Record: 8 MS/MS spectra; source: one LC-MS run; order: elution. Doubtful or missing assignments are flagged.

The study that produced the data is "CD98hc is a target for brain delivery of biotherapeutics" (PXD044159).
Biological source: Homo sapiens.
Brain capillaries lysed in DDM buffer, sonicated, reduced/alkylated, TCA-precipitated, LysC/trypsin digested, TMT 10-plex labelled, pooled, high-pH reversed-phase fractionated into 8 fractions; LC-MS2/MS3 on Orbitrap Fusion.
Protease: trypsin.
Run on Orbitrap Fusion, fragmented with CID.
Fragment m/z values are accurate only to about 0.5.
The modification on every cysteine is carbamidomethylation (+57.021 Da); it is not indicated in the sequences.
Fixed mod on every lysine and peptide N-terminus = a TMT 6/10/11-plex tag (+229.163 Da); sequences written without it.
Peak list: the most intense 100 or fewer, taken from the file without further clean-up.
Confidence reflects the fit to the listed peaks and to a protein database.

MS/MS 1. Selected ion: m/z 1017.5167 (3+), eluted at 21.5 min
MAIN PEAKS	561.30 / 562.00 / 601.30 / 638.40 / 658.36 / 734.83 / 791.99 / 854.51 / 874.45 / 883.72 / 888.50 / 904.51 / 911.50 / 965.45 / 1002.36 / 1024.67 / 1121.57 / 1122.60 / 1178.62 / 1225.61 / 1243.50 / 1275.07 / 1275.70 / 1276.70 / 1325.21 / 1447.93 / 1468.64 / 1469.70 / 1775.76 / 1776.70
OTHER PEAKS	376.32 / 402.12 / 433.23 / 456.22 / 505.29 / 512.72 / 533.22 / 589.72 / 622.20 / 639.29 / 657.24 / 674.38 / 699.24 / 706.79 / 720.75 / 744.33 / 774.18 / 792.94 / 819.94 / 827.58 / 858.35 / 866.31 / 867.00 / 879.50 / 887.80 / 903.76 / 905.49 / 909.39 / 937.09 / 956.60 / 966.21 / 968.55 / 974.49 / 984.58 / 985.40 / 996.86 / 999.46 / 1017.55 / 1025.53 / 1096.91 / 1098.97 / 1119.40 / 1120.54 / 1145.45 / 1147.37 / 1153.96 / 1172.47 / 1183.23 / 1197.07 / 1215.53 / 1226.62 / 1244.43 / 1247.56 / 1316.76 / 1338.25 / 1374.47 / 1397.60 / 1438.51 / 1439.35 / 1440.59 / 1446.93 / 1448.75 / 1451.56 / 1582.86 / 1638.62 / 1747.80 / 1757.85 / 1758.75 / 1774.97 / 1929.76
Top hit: GDRGENGSP(+15.99)GAPGAP(+15.99)GHPGPP(+15.99)GPVGPAGK
Certainty: favoured
Fragment matches:
mz,ion
376.32,y1
402.12,b2
433.23,y2
456.22,y8 2+
512.72,y9 2+
561.30,y10 2+
601.30,y4
622.20,b11 2+
638.40,y12 2+
658.36,y5
699.24,b13 2+
734.83,b14 2+
744.33,b5
791.99,y15 2+
819.94,b16 2+
827.58,y16 2+
854.51,y7
858.35,b6
879.50,b17-H2O 2+
883.72,y27 3+
888.50,b17 2+
904.51,y18 2+
911.50,y8
937.09,b18 2+
956.60,b19-H2O 2+
965.45,b19 2+
968.55,y20 2+
1002.36,b8
1024.67,y9
1025.53,y9 isotope
1096.91,y23 2+
1098.97,b22 2+
1121.57,y10
1122.60,y10 isotope
1153.96,y24 2+
1172.47,b10
1178.62,y11
1197.07,b24 2+
1215.53,a11
1225.61,b25 2+ or b11-H2O
1243.50,b11
1244.43,b11 isotope
1275.70,y12
1276.70,y12 isotope
1325.21,y27 2+
1338.25,b28 2+
1397.60,b13
1468.64,b14
1582.86,y15
1638.62,b16
1757.85,b17-H2O
1758.75,b17-NH3
1775.76,b17
1776.70,b17 isotope
1929.76,b19

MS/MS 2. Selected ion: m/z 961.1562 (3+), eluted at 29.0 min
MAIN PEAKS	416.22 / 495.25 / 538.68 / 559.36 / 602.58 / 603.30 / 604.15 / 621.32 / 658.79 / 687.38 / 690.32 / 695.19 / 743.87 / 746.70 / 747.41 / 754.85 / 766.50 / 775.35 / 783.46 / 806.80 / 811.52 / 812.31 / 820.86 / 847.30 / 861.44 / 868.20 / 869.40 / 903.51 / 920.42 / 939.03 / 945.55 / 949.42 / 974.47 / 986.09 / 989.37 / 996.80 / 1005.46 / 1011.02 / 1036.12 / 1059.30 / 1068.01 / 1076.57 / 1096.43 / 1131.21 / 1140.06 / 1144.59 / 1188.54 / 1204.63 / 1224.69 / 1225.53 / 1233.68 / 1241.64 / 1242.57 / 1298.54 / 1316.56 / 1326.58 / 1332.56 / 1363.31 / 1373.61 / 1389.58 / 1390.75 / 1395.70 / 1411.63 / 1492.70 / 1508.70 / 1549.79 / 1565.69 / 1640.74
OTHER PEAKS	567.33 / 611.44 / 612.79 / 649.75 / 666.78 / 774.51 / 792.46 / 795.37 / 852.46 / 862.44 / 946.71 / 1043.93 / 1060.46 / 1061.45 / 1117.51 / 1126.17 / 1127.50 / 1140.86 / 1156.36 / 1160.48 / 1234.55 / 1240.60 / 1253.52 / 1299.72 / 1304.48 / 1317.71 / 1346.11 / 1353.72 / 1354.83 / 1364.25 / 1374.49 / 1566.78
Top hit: GEP(+15.99)GPQGHAGAQGPPGPP(+15.99)GINGSP(+15.99)GGK
Certainty: uncertain
Alternative assignments: GEPGP(+15.99)QGHAGAQGPPGPP(+15.99)GINGSP(+15.99)GGK (outside chance); GEPGPQGHAGAQGPP(+15.99)GPP(+15.99)GINGSP(+15.99)GGK (outside chance)
Localization is not certain.
Fragment matches under the best match:
mz,ion
416.22,b2
567.33,b10 2+
603.30,y4
604.15,y4 isotope
621.32,y11 2+
666.78,b12 2+
690.32,y5
743.87,b14 2+
746.70,y14 2+
747.41,y6
775.35,y15 2+
783.46,b15-H2O 2+ or a6
792.46,b15 2+
820.86,b16 2+
861.44,y7
862.44,y7 isotope
903.51,y18 2+
939.03,y19 2+
945.55,b19-H2O 2+
974.47,y8
1005.46,b8
1011.02,b20 2+
1036.12,y21 2+
1068.01,b21 2+
1076.57,b9
1096.43,b22 2+
1131.21,b23-H2O 2+
1140.06,b23 2+
1144.59,y10
1204.63,b11
1233.68,y25 2+
1241.64,y11
1242.57,y11 isotope
1253.52,b26 2+
1298.54,y12 or y26 2+
1332.56,b12
1389.58,b13
1390.75,b13 isotope
1395.70,y13
1492.70,y14
1549.79,y15
1640.74,b16

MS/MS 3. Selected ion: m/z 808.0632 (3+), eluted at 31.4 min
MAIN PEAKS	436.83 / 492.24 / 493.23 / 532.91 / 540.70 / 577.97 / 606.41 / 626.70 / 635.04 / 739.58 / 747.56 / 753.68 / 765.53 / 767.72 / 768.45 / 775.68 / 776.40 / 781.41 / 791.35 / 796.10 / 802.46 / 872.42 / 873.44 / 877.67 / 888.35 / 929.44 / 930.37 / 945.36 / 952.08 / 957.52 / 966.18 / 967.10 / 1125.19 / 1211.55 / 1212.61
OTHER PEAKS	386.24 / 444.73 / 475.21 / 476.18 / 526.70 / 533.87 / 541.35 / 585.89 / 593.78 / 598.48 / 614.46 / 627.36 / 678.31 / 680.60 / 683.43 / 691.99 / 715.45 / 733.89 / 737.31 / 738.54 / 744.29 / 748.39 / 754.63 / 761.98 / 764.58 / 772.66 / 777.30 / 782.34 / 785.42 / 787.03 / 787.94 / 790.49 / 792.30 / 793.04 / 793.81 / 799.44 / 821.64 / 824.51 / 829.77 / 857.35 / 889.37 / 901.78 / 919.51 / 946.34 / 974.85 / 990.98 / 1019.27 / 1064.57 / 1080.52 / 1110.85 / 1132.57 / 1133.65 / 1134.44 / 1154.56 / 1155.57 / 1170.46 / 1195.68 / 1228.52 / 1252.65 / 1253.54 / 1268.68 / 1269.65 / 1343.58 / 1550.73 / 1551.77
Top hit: RGPPGAP(+15.99)GEM(+15.99)GPQGPPGEP(+15.99)GFR
Certainty: outside chance
Alternative assignments: RGPP(+15.99)GAPGEM(+15.99)GPQGPPGEP(+15.99)GFR (outside chance); RGPPGAP(+15.99)GEMGPQGPP(+15.99)GEP(+15.99)GFR (outside chance); RGPP(+15.99)GAPGEMGPQGPP(+15.99)GEP(+15.99)GFR (outside chance)
Localization is not certain.
Fragment matches under the best match:
mz,ion
386.24,b1
436.83,y8 2+
475.21,y4-NH3
492.24,y4
493.23,y4 isotope
532.91,b9 2+
577.97,y11 2+
606.41,y12 2+ or b10 2+
635.04,b11 2+
678.31,y6
683.43,b12 2+
744.29,y14 2+
747.56,b13 2+
765.53,b6
775.68,b14 2+ or y7
824.51,b15 2+
829.77,y16 2+
872.42,y8
873.44,y8 isotope
901.78,b17 2+
929.44,y9
930.37,y9 isotope
966.18,b18 2+
1064.57,b9
1154.56,y11
1155.57,y11 isotope
1211.55,y12 or b10
1268.68,b11
1269.65,b11 isotope
1550.73,b14
1551.77,b14 isotope

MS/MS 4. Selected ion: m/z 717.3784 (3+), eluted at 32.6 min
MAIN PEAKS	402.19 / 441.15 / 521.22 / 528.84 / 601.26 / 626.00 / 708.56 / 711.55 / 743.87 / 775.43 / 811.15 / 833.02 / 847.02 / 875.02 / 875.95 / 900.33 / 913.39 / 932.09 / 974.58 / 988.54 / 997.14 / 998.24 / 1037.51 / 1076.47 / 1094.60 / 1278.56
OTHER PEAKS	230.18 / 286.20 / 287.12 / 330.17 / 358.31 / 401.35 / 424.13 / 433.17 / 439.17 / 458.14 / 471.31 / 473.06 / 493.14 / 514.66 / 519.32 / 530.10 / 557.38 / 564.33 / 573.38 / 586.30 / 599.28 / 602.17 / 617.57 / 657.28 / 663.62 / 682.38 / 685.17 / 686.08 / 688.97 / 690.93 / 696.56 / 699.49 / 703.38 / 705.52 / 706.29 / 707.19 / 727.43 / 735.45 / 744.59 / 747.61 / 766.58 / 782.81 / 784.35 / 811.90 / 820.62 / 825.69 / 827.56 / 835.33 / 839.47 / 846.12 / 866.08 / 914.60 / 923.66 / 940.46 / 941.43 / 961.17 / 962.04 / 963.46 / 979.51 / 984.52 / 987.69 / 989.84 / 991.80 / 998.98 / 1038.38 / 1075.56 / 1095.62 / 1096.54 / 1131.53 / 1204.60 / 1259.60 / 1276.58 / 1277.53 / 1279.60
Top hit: GDAGAP(+15.99)GERGPP(+15.99)GLAGAP(+15.99)GLR
Certainty: favoured
Fragment matches:
mz,ion
287.12,b1
402.19,b2
441.15,y4-NH3
458.14,y4
519.32,y11 2+
528.84,b9 2+
557.38,b10 2+
586.30,y6
601.26,b5
602.17,b5 isotope
626.00,y13 2+
657.28,y7
711.55,precursor-H2O 3+
766.58,y16-H2O 2+
775.43,y16 2+
782.81,b15 2+
811.15,y17 2+ or b16 2+
827.56,y9
839.47,y18 2+
847.02,b17 2+
875.02,y19 2+
900.33,b8
932.09,b19 2+
940.46,y10
941.43,y10 isotope
988.54,b20 2+
1037.51,y11
1094.60,y12
1095.62,y12 isotope

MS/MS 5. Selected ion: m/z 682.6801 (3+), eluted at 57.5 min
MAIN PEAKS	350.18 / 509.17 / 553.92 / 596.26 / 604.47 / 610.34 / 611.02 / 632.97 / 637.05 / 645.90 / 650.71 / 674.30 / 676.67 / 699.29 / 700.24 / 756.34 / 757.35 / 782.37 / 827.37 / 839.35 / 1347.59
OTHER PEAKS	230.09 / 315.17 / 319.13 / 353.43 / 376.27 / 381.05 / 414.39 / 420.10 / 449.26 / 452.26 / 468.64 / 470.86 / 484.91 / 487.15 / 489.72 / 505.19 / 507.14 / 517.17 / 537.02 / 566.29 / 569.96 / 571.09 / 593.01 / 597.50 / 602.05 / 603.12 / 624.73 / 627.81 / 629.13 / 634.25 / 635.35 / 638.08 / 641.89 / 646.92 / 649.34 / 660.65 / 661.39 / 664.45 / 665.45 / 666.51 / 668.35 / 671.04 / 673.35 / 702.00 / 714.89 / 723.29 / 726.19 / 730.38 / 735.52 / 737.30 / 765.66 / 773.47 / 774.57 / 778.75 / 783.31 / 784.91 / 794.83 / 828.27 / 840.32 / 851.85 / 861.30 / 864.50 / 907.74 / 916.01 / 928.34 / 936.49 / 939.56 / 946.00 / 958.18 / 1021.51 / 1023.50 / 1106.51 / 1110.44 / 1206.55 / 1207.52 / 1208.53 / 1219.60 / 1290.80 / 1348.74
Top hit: GPP(+15.99)GPMGPP(+15.99)GLAGPPGESGR
Certainty: outside chance
Alternative assignments: GPPGPM(+15.99)GPP(+15.99)GLAGPPGESGR (outside chance); GPPGP(+15.99)MGPP(+15.99)GLAGPPGESGR (outside chance)
Localization is not certain.
Fragment matches under the best match:
mz,ion
319.13,y3
350.18,y7 2+
487.15,y5-H2O
505.19,y5
553.92,b10 2+
604.47,y13 2+
610.34,b11 2+
632.97,y14 2+
637.05,b12-H2O 2+
645.90,b12 2+
674.30,b13 2+
676.67,precursor-H2O 3+
699.29,y7
700.24,y7 isotope
756.34,y8
757.35,y8 isotope
782.37,b6
783.31,b6 isotope
827.37,y9
828.27,y9 isotope
839.35,b7
840.32,b7 isotope
864.50,b17 2+
1106.51,b10
1110.44,y12
1207.52,y13
1208.53,y13 isotope
1219.60,b11
1347.59,b13
1348.74,b13 isotope

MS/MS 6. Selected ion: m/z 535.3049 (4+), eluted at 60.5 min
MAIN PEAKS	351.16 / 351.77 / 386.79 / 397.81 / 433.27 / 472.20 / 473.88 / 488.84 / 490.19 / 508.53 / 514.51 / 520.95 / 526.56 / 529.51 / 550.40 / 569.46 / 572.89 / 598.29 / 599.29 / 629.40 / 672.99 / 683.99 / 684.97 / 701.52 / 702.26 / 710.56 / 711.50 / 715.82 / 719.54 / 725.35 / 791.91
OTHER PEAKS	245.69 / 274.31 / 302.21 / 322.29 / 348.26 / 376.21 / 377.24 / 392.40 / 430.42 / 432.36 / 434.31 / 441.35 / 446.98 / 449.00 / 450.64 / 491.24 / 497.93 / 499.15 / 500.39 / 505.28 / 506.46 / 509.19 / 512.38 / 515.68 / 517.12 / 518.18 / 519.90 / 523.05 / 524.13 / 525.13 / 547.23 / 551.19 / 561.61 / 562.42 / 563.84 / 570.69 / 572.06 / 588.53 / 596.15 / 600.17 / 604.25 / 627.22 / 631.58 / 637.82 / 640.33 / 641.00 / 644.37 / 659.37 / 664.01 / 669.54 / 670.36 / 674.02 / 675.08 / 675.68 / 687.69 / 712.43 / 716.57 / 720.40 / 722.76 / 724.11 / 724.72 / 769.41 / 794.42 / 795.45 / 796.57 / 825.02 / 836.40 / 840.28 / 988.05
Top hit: EPAAPVSIQ(+0.98)RSAPGGGGK
Certainty: favoured
Alternative assignments: EPAAPVSIQR(+0.98)SAPGGGGK (outside chance)
Localization is not certain.
Fragment matches under the best match:
mz,ion
351.16,y6 2+
376.21,y1
377.24,y1 isotope
386.79,y7 2+
433.27,y2
434.31,y2 isotope
472.20,y3-H2O
490.19,y3
491.24,y3 isotope
509.19,b3-H2O
514.51,y14 3+
547.23,y4
572.89,y10 2+
598.29,b4
604.25,y5
629.40,y11 2+
640.33,b10 2+
672.99,y12 2+
675.08,b11-H2O 2+
683.99,b11 2+
701.52,y6
710.56,b12-H2O 2+
719.54,b12 2+
794.42,b6
795.45,b6 isotope

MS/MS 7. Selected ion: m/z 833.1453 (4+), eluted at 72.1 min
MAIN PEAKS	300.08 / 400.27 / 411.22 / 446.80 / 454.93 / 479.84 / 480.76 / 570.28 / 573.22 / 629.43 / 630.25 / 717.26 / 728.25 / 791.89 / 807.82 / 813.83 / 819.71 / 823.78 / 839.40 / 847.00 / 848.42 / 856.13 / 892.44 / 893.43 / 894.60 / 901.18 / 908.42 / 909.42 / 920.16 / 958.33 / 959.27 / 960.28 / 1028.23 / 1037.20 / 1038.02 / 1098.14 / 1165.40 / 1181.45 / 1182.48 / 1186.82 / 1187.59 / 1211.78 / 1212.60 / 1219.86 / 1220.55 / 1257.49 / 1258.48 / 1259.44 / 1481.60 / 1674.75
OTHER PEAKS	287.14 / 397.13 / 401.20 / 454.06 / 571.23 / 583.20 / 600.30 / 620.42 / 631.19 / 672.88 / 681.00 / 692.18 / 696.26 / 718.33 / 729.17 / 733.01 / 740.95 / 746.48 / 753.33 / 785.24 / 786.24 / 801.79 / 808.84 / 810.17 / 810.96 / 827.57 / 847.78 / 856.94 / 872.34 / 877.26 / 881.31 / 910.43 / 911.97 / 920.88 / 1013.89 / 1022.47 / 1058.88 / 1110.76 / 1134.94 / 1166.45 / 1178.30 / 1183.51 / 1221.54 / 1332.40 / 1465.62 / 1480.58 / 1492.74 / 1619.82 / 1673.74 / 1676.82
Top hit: GLP(+15.99)GPP(+15.99)GAPGPQGFQGPP(+15.99)GEP(+15.99)GEP(+15.99)GASGP(+15.99)MGPR
Certainty: outside chance
Alternative assignments: GLP(+15.99)GPP(+15.99)GAP(+15.99)GPQGFQGPPGEP(+15.99)GEP(+15.99)GASGP(+15.99)MGPR (outside chance)
Localization is not certain.
Fragment matches under the best match:
mz,ion
287.14,b1
400.27,b2
401.20,b2 isotope
479.84,y10 2+
570.28,b4
571.23,b4 isotope
573.22,y5
629.43,y13 2+
630.25,y6
631.19,y6 isotope
672.88,b13 2+
717.26,y7
718.33,y7 isotope
827.57,y17 2+
839.40,b16 2+
847.00,y18-H2O 2+
856.13,y18 2+
908.42,b8
909.42,b8 isotope
920.16,y19 2+
958.33,y10
959.27,y10 isotope
1037.20,b20 2+
1134.94,y23 2+
1186.82,b23 2+
1211.78,y25 2+
1257.49,y13
1258.48,y13 isotope
1465.62,y31 2+
1619.82,b15
1676.82,b16

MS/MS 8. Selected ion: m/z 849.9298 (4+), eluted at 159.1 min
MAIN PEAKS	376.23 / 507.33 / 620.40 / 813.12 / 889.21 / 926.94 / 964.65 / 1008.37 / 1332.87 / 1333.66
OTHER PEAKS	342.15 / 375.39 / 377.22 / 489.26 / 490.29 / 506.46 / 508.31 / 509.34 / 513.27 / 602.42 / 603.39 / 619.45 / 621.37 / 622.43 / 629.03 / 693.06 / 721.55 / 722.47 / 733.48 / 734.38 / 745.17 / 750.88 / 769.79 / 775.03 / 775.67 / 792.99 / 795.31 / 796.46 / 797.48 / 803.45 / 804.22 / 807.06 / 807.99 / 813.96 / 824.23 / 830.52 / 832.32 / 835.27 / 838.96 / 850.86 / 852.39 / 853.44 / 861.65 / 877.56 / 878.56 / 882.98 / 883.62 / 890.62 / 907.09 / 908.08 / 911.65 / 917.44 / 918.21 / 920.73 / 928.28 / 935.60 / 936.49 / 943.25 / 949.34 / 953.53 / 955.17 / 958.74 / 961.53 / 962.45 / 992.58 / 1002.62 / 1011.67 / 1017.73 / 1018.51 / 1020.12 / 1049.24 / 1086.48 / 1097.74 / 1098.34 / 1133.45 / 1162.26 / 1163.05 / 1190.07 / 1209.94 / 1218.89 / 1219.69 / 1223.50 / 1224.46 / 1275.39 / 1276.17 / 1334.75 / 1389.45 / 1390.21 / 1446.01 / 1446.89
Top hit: GPEGPQGPP(+15.99)GHQGPPGPDECEILDIIMK
Certainty: favoured
Fragment matches:
mz,ion
376.23,y1
377.22,y1 isotope
507.33,y2
508.31,y2 isotope
620.40,y3
621.37,y3 isotope
721.55,b13 2+
795.31,b6
796.46,b6 isotope
852.39,b7
853.44,b7 isotope
1008.37,b19-H2O 2+
1162.26,b21 2+
1275.39,b23 2+
1332.87,b24 2+
1389.45,b25 2+